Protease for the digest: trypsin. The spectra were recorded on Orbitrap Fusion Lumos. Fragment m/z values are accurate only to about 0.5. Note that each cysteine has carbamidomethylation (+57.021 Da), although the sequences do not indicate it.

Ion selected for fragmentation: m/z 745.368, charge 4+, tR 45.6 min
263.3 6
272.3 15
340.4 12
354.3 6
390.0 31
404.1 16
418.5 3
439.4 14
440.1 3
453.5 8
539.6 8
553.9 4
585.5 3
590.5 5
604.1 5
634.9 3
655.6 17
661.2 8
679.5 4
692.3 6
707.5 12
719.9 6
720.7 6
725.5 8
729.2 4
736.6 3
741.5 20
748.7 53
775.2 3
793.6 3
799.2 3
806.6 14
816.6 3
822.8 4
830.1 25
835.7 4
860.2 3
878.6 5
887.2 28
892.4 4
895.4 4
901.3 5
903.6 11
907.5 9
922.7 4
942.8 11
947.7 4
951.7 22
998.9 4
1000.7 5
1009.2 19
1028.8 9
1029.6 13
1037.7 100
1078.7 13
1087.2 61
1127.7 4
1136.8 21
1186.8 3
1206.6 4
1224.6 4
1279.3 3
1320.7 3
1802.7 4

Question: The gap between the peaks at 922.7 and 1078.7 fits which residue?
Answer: Measured gap 156.0 versus residue mass 156.1: a match to arginine (R).

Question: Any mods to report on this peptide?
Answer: No modifications to list.

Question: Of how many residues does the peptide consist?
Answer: 27 amino acid residues.

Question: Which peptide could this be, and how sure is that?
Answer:
#1 HGVKWVVVGDENYGEGSSREHAALEPR (0.99)

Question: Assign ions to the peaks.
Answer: y2 = 272.3, b6++ = 354.3, b7++ = 404.1, b8++ = 453.5, b10++ = 539.6, y15+++ = 553.9, y5 = 585.5, b5-H2O = 590.5, b11++ = 604.1, y12++ = 655.6, b12++ = 661.2, a6 = 679.5, y19+++ = 692.3, b6 = 707.5, y13++ = 719.9, y20+++ = 725.5, y14++ = 748.7, y7 = 793.6, b7 = 806.6, y15++ = 830.1, b15++ = 835.7, y16++ = 887.2, b17++ = 907.5, y8 = 922.7, y17++ = 951.7, y18++ = 1009.2, y19-H2O++ or b19++ = 1028.8, y19++ = 1037.7, y9 = 1078.7, y20++ = 1087.2, y21-H2O++ = 1127.7, y21++ = 1136.8, b11 = 1206.6, y23++ = 1279.3, b12 = 1320.7